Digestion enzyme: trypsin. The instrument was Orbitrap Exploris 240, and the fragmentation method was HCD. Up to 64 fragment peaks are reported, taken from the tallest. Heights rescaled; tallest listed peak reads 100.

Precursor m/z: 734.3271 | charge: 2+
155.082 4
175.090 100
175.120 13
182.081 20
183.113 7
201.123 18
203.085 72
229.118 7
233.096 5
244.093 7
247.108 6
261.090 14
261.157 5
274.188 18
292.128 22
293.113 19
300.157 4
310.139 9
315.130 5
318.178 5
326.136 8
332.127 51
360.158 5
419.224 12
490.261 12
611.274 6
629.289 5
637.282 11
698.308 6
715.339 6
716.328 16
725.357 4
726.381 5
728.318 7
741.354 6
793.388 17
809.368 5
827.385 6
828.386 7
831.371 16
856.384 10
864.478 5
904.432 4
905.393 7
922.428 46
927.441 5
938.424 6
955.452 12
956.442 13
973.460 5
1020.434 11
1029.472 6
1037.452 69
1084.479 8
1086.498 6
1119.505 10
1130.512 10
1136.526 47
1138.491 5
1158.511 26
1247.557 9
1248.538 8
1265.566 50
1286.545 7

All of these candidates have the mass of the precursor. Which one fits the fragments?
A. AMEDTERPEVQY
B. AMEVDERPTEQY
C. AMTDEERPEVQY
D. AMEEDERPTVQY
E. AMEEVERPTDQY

B
Series b and y, matched ions: 8 for A, 13 for B, 6 for C, 8 for D and 8 for E.

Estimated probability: 99%
Annotated peaks:
a2: 175.090
b2: 203.085
y8: 1037.452
b3: 332.127
y10: 1265.566
y9: 1136.526
y7: 922.428
b10: 1158.511
y2-H2O: 292.128
y1: 182.081
y2-NH3: 293.113
int. EV-CO: 201.123
y6: 793.388
b7: 831.371
int. ME: 261.090
y8-NH3: 1020.434
y5: 637.282
y9-NH3: 1119.505
a10: 1130.512
y10-H2O: 1247.557
y2: 310.139
y10-NH3: 1248.538
int. EV: 229.118
y7-NH3: 905.393
b9: 1029.472
int. MEV: 360.158
int. ME-CO: 233.096